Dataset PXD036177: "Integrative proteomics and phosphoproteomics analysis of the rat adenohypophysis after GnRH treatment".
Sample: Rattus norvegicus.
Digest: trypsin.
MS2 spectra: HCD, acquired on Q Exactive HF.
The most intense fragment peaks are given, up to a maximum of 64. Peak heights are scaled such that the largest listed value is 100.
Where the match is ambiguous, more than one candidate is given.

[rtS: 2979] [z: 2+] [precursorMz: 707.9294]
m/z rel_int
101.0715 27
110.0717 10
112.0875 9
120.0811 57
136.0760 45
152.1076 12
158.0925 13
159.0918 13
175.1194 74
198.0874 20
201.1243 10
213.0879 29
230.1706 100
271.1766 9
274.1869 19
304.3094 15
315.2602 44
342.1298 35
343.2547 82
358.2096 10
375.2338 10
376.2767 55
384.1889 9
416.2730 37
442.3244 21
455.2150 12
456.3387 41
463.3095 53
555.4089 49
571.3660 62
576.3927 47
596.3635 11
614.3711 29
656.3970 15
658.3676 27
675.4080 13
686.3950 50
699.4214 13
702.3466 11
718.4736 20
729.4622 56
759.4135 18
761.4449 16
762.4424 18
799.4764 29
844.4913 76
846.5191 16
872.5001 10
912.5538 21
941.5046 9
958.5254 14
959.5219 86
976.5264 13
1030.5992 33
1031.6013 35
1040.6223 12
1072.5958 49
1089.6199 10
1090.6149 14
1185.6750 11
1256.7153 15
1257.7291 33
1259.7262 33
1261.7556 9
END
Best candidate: [TMT6plex]-IIN[Deamidated]DLLQSLR
Estimated probability: 0.99
Mods: a TMT 6/10/11-plex tag on the N-terminus and deamidation on N3
Monoisotopic mass: 1413.8394 Da
Mass error: +3.4 ppm
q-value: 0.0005
Order not shown by the fragments: S8-L9
Fragment ions: immonium Q = 101.0715, immonium R-NH3 = 112.0875, y(1)-NH3 = 158.0925, y(1) = 175.1194, internal SL = 201.1243, tag ion = 230.1706, y(2)-NH3 = 271.1766, a(1) = 315.2602, b(1) = 343.2547, y(3)-NH3 = 358.2096, y(3) = 375.2338, b(2) = 456.3387, b(3) = 571.3660, b(4) = 686.3950, prec-NH3++ = 699.4214, y(6) = 729.4622, b(5) = 799.4764, y(7) = 844.4913, b(6) = 912.5538, y(8)-H2O = 941.5046, y(8) = 959.5219, b(7) = 1040.6223, y(9) = 1072.5958